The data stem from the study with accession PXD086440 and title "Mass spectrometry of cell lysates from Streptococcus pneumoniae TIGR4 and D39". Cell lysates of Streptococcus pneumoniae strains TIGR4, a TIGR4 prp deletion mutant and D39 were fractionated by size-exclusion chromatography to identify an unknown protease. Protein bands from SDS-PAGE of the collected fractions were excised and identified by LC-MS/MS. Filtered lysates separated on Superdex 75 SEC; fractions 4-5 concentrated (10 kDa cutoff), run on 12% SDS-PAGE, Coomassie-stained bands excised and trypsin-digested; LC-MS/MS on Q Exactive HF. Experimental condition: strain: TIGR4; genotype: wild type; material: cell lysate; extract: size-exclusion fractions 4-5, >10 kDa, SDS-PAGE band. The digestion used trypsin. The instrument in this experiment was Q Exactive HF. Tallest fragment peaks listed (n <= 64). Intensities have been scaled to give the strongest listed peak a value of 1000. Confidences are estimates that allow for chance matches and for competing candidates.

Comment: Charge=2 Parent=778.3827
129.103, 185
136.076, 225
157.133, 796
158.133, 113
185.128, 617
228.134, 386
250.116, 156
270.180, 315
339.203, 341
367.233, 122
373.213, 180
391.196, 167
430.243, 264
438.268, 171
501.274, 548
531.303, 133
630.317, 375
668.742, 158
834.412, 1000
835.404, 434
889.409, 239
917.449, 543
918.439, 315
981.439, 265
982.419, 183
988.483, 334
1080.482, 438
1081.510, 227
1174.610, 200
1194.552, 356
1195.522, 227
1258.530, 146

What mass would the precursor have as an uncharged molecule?
Neutral mass = 2 × (m/z − 1.00728) = 1554.751 Da.

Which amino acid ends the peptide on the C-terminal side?
The residue is arginine (R).

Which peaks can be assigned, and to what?
ion	m/z
immonium Y	136.076
a2	157.133
b2	185.128
int. LN	228.134
y3	373.213
int. LNY	391.196
y4	430.243
y5	501.274
y6	630.317
y8	834.412
y9	981.439
y11-CH4SO	1194.552
y11	1258.530

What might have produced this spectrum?
AILNYM[+15.9949]GFEAGPTR (very strong, 99%)

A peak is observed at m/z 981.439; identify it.
mz=981.439; ion=y9; description=the last 9 residues (MGFEAGPTR), charge 1+

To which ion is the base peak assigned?
The identity of the m/z 834.412 peak is y8: the last 8 residues (GFEAGPTR), charge 1+.

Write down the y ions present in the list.
y3, y4, y5, y6, y8, y9 and y11.